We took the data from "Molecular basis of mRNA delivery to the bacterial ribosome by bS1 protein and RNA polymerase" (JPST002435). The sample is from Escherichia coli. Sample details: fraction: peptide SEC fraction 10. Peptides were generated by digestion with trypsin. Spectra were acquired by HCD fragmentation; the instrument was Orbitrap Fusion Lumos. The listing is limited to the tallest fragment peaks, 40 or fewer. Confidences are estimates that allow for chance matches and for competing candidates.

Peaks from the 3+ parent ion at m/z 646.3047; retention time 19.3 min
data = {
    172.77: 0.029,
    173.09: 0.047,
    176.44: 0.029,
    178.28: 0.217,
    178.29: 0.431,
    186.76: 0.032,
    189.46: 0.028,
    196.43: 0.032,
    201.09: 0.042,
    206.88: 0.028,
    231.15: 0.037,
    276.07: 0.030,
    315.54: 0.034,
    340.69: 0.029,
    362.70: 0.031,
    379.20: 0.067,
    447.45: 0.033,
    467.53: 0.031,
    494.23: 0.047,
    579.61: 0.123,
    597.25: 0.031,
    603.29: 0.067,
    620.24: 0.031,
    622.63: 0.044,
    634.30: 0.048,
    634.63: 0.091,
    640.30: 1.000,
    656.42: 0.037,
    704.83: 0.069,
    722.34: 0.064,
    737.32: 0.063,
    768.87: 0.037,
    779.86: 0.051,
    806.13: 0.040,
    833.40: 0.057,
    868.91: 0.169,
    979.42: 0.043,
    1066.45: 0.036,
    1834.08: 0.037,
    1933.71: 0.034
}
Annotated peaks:
y3 +MTK: 379.20
y4 +D: 494.23
y6 +QD: 737.32
y8 +NQ: 979.42
y9 +S: 1066.45
y12^2 +DKV: 704.83
y13^2 +K: 768.87
y14^2 +E: 833.40
y15^2 +A: 868.91
y15^3: 579.61
y16^3 +A: 603.29
b2 +EA: 201.09
b13^2: 722.34
b14^2 +D: 779.86
a2: 173.09
precursor-H2O^3: 640.30
Peptide: EAAEKDKVSNQQDDMTK (99%)
Modifications: none
Formula: C77H129N23O33S
Explained intensity: 58%
Backbone bonds with an ion: 10 of 16
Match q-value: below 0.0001
Protein: Translation initiation factor IF-2 (infB, P0A706)
Position in protein: 151-167
Species: Escherichia coli
Neutral mass: 1935.892 Da